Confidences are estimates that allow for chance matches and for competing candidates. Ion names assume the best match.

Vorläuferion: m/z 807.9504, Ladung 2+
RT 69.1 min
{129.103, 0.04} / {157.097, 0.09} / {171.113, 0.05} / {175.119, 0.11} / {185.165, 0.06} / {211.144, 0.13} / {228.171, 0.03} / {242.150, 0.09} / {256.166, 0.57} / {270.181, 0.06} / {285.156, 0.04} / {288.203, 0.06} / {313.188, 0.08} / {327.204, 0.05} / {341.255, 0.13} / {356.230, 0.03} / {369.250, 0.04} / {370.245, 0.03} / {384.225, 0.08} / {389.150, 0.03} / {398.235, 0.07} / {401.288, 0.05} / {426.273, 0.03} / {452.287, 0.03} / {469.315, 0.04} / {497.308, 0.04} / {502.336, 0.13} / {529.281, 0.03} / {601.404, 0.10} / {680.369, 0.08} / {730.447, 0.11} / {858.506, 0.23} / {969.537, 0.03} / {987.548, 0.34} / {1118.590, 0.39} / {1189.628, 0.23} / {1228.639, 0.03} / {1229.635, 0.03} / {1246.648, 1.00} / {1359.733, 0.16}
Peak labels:
- y1 +R, 175.12
- y2 +L, 288.20
- y3 +L, 401.29
- y4 +T, 502.34
- y5 +V, 601.40
- y6 +E, 730.45
- y7 +Q, 858.51
- y8 +E, 987.55
- y9 +M, 1118.59
- y10 +A, 1189.63
- y11 +G, 1246.65
- y12 +I, 1359.73
- y12^2+, 680.37
- b2 +VG, 157.10
- b3 +V, 256.17
- b4 +I, 369.25
- b5 +G, 426.27
- b6 +A, 497.31
- y8-H2O, 969.54
- y11-H2O, 1228.64
- a2, 129.10
- a3, 228.17
- a4, 341.26
- a6, 469.32
- internal-IG, 171.11
- internal-IGA, 242.15
- internal-GVI, 270.18
- internal-GVIG, 327.20
- internal-MEQ, 389.15
- y11-H2O isotope, 1229.64
Peptide: VGVIGAMEQEVTLLR
Chance of being right: 0.99
Error: +3.2 ppm
Explained intensity: 88%
Backbone bonds with an ion: 13 of 14
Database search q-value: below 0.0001
Source protein: 5'-methylthioadenosine/S-adenosylhomocysteine nucleosidase (mtnN, Q7N841)
Location: 3-17
Measured neutral mass: 1613.886 Da
Residues whose order the peaks leave open: V1-G2

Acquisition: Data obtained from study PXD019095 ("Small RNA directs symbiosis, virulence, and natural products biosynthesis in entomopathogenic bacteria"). This one is from Photorhabdus laumondii. Proteins were proteolysed with trypsin. Note that the instrument was Q Exactive.